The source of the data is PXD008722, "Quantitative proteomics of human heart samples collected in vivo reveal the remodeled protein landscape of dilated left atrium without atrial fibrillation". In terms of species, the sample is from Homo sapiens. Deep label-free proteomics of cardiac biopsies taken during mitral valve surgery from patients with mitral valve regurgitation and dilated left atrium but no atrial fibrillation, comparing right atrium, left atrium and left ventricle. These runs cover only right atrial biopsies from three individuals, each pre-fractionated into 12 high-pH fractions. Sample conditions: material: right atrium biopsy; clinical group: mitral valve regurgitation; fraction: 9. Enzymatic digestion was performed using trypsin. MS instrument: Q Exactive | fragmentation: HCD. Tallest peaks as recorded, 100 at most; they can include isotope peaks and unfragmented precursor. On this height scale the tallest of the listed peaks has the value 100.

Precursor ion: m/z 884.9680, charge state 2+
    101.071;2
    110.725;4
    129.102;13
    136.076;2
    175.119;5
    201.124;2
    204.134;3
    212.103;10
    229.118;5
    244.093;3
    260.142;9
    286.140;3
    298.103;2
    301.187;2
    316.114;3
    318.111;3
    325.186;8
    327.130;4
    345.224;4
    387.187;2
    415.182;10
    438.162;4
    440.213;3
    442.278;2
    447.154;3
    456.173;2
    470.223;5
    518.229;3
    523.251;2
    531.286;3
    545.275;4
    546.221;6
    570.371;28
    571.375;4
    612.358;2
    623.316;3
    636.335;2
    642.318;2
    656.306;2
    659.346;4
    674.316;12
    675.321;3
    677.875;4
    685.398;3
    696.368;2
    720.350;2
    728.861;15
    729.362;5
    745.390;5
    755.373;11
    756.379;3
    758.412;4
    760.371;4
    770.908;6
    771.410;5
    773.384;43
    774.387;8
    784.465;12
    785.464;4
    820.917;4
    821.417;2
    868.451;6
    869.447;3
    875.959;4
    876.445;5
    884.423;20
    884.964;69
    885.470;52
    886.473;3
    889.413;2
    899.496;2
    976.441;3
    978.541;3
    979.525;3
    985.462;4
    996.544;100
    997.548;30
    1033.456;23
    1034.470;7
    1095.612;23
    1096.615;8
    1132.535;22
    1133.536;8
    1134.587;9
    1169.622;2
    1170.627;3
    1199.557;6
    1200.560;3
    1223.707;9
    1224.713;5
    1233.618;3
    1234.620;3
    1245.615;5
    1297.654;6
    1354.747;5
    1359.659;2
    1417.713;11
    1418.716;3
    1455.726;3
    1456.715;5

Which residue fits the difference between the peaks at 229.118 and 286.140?
Subtraction gives 57.022, which matches the residue mass of glycine (G) (57.021).

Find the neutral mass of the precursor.
M = (m/z − 1.00728) × 2 = 1767.921 Da.

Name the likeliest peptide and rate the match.
1) VEGEMKVPDVDIRGPK (99%)

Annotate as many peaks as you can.
y9	996.544
p++	884.964
p++ iso1	885.470
b7	773.384
y9 iso1	997.548
y5	570.371
y10	1095.612
y1-H2O	129.102
y7	784.465
b6	674.316
b7-H2O	755.373
b4	415.182
y11	1223.707
int MK	260.142
y10 iso1	1096.615
b7 iso1	774.387
b11	1199.557
b5	546.221
y14++	770.908
b2	229.118
p-NH3++	876.445
y14++ iso1	771.410
a7	745.390
y11 iso1	1224.713
y12	1354.747
y5 iso1	571.375
y12++	677.875
p-H2O++	875.959
y7 iso1	785.464
b9	985.462
y6	685.398
y9-H2O	978.541
y9-NH3	979.525
int GEM	318.111
b7-H2O iso1	756.379
int EGE	316.114
a5	518.229
int EGEM	447.154
b3	286.140
b6 iso1	675.321
b11 iso1	1200.560
a4	387.187
b6-H2O	656.306
a2	201.124
y8	899.496
int EGE-H2O	298.103
int PDVDIR	696.368
y11++	612.358
y3	301.187
Likely interfering peptide: QDAGTYTFQVQNNVGK, 2+, precursor 885.43. Ions: y2 204.134, b2 244.093, y5 531.286, y6 659.346, y7 758.412, y8 886.473, y10 1134.587, y11 1297.654, y13 1455.726